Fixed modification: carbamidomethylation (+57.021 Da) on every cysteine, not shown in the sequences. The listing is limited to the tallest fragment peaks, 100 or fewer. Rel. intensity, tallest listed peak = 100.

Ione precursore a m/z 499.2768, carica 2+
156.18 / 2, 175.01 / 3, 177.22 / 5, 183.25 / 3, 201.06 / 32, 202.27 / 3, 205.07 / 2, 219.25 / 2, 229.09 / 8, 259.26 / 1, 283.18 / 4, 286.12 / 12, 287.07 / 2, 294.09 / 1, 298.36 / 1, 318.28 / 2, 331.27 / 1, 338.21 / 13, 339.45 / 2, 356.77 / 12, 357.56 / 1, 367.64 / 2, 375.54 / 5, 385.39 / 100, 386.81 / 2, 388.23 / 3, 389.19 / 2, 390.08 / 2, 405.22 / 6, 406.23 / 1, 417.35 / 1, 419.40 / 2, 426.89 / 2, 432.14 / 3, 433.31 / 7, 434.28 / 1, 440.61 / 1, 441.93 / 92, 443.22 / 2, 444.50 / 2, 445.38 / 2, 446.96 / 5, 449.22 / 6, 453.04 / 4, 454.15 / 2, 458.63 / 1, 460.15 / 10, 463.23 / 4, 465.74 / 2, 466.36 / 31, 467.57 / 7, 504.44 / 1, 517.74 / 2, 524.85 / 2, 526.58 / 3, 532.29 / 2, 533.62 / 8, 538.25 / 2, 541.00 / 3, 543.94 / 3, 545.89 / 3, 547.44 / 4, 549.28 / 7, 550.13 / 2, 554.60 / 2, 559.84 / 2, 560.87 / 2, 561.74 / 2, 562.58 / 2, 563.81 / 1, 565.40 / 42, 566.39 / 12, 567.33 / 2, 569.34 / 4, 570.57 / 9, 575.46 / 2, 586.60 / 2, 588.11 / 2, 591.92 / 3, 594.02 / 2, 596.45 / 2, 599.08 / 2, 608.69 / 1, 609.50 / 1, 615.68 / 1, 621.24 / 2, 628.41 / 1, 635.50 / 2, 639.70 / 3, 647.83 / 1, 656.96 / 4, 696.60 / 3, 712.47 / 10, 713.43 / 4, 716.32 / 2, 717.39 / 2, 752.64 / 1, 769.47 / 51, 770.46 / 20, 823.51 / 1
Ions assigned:
338.21: y2 +YR
466.36: y3 +K
565.40: y4 +V
283.18: y4^2+
712.47: y5 +F
356.77: y5^2+
769.47: y6 +G
385.39: y6^2+
441.93: y7^2+ +I
229.09: b2 +DI
286.12: b3 +G
433.31: b4 +F
532.29: b5 +V
201.06: a2
405.22: a4
434.28: b4 M+1
566.39: y4 M+1
713.43: y5 M+1
770.46: y6 M+1
Peptide call: DIGFVKYR (0.99)
PTMs: none; Formula: C47H72N12O12; Mass error: -0.2 ppm; Backbone bonds with an ion: 6 of 7; From protein: Small ribosomal subunit protein uS14 (rps29, O74329); Taxon: Schizosaccharomyces pombe; Order not fixed by the main ion series: Y7-R8

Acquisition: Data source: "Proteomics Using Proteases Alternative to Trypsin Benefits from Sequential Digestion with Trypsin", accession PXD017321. The sample was prepared from Schizosaccharomyces pombe OY26. Sample details: strain: oy26; material: whole cell lysate; extract: in-gel digest with AspN. Cleaved with Asp-N. Instrument = LTQ Orbitrap Elite; fragmentation = CID. Fragment m/z values are accurate only to about 0.5.